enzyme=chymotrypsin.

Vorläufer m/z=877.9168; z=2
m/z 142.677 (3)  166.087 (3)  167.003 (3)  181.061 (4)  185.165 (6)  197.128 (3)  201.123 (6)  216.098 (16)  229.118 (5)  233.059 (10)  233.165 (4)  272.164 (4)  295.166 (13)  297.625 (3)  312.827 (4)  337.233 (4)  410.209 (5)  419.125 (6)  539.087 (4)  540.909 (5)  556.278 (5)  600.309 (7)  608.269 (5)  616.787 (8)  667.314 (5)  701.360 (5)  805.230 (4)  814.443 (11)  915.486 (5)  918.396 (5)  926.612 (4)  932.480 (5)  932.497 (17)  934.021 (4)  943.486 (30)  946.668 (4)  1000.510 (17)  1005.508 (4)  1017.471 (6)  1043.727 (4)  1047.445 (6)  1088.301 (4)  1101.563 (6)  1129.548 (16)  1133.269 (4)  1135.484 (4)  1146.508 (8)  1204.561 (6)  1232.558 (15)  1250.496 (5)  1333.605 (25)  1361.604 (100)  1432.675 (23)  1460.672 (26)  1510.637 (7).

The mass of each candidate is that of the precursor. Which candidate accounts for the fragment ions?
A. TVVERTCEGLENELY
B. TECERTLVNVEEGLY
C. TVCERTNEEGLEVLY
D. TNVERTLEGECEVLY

Answer: D, TNVERTLEGECEVLY.

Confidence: 99%
Peak labels: 1361.604 b(12), 943.486 b(8), 1460.672 b(13), 1333.605 a(12), 1432.675 a(13), 1000.510 b(9), 216.098 b(2), 1129.548 b(10), 1232.558 b(11), 295.166 y(2), 814.443 b(7), 233.059 EC internal, 616.787 b(11)(2+), 600.309 b(5), 201.123 VE-CO internal, 1101.563 a(10), 419.125 EGEC internal, 1204.561 a(11), 556.278 b(10)-H2O(2+), 915.486 a(8), 229.118 VE internal, 701.360 b(6)